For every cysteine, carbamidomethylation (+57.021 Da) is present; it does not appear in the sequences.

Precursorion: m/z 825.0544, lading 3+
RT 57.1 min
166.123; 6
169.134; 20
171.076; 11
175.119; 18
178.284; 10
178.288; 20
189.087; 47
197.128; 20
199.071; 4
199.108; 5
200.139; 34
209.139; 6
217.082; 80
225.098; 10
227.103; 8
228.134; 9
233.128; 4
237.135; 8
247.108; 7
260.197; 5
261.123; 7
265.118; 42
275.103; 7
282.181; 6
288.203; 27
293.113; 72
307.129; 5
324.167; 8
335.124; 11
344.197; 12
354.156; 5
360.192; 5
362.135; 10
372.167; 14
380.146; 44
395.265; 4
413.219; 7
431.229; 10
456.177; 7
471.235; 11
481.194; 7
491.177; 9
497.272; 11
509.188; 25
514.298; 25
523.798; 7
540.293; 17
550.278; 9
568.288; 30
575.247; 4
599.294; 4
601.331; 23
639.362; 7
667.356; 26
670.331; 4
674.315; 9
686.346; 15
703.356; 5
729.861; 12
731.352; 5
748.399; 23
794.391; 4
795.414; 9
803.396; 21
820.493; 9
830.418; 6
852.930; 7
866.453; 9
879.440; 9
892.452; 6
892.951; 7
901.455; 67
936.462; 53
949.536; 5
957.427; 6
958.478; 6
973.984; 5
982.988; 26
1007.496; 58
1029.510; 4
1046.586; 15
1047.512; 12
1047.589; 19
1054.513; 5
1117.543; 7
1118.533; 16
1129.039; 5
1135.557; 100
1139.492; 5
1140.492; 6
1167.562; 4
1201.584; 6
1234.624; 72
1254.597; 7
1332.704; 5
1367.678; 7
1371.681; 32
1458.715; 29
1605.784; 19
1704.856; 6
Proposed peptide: SEYEYPVFSHVQAGMFSPELR
Posterior probability: 0.99
Formula: C113H161N27O34S; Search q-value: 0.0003; Species: Escherichia coli; Measured neutral mass: 2472.141 Da
Explained peaks: y(10) = 1135.557, b(2) = 217.082, internal-EY = 293.113, y(11) = 1234.624, y(16)++ = 901.455, y(9) = 1007.496, y(8) = 936.462, a(2) = 189.087, b(3) = 380.146, internal-EY-CO = 265.118, internal-VQ-CO = 200.139, y(12) = 1371.681, y(10)++ = 568.288, y(13) = 1458.715, y(2) = 288.203, y(17)++ = 982.988, internal-PVFSHV = 667.356, y(4) = 514.298, b(4) = 509.188, y(5) = 601.331, y(6) = 748.399, y(14)++ = 803.396, internal-PV-CO = 169.134, internal-PV = 197.128, y(14) = 1605.784, y(1) = 175.119, y(10)-NH3 = 1118.533, y(12)++ = 686.346, internal-FSH = 372.167, internal-PVF = 344.197, y(13)++ = 729.861, y(18)++ = 1047.512, internal-VFSH = 471.235, y(4)-NH3 = 497.272, internal-SH = 225.098, internal-PVFS = 431.229, b(3)-H2O = 362.135, b(4)-H2O = 491.177, internal-VQ = 228.134, y(7) = 879.440, internal-PE = 227.103, internal-SHV = 324.167, internal-HV = 237.135, internal-EY-H2O = 275.103, internal-YEY = 456.177, y(10)-H2O = 1117.543, internal-YP = 261.123, y(16)-NH3++ = 892.951, a(4) = 481.194, y(15)++ = 852.930, y(15) = 1704.856, internal-HV-CO = 209.139, y(16)-H2O++ = 892.452, internal-PE-CO = 199.108, internal-YPV = 360.192, y(17)-H2O++ = 973.984, internal-FSH-H2O = 354.156, y(19)++ = 1129.039, y(14)-H2O++ = 794.391, internal-YP-CO = 233.128, b(2)-H2O = 199.071

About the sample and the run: The sample analysed here came from Escherichia coli. The study develops and validates false-discovery-rate estimation for protein-protein interactions identified by crosslinking mass spectrometry in E. coli. In this dataset, complexes affinity-purified from E. coli K12 strains with endogenously SPA-tagged RpoB, NusG or YacL were crosslinked with the photoactivatable crosslinker sulfo-SDA. Crosslinked peptides were separated by size exclusion and acquired per fraction in duplicate injections to map the binding site of YacL on RNA polymerase. The sample was digested using trypsin. MS used: Orbitrap Fusion Lumos.